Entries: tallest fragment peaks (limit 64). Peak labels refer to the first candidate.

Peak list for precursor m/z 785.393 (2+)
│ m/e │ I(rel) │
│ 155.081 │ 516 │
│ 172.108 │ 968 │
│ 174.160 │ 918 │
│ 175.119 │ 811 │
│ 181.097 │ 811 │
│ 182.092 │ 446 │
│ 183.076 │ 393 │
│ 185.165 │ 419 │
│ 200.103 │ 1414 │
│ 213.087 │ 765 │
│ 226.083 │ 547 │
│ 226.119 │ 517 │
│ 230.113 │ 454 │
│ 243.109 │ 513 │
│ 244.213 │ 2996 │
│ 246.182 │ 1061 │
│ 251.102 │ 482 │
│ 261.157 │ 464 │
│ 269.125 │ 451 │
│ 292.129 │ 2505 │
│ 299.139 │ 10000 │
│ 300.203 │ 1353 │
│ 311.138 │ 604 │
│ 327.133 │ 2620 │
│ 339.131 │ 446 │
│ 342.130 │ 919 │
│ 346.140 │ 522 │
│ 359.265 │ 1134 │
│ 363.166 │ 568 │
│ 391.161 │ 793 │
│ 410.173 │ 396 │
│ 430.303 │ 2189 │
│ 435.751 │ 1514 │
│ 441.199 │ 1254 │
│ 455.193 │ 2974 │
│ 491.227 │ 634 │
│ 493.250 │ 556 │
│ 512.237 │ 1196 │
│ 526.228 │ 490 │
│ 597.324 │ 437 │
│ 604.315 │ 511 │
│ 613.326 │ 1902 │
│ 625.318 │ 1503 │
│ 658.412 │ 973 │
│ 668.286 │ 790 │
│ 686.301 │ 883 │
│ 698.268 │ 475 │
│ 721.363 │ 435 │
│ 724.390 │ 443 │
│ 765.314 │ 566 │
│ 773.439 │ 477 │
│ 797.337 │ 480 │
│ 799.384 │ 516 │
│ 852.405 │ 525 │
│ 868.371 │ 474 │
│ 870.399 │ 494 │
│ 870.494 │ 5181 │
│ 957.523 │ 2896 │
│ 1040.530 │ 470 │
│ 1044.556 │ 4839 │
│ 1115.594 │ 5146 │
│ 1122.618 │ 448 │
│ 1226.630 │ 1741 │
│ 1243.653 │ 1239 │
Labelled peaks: 246.182 y2+ +VK, 359.265 y3+ +L, 430.303 y4+ +A, 658.412 y6+ +EV, 773.439 y7+ +D, 870.494 y8+ +P, 435.751 y8++, 957.523 y9+ +S, 1044.556 y10+ +S, 1115.594 y11+ +A, 1243.653 y12+ +Q, 327.133 b2+ +YY, 455.193 b3+ +Q, 526.228 b4+ +A, 797.337 b7+ +SSP, 1226.630 y12-NH3+, 613.326 y12-H2O++, 299.139 a2+, 172.108 int. QA-CO, 200.103 int. QA, 213.087 int. PD, 292.129 int. YQ, 342.130 int. PDE, 363.166 int. YQA, 441.199 int. PDEV, 512.237 int. PDEVA, 625.318 int. PDEVAL
Suggested sequence: YYQASSPDEVALVK (confidence 0.99)
Modified residues: none | Calculated monoisotopic mass: 1568.7722 Da | Matched intensity: 71% | Order taken from the database: E9-V10, V13-K14

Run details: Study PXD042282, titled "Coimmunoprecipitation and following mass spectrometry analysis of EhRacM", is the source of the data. The sample is from Entamoeba histolytica HM-1:IMSS. Sample conditions: strain: HM-1:IMSS; material: trophozoites; genotype: HA-EhRacM overexpression; treatment: DSP crosslinking; medium: BIS medium; extract: anti-HA co-immunoprecipitation eluate. The peptides come from proteins digested with trypsin. Mass spectrometer: Orbitrap Fusion Lumos.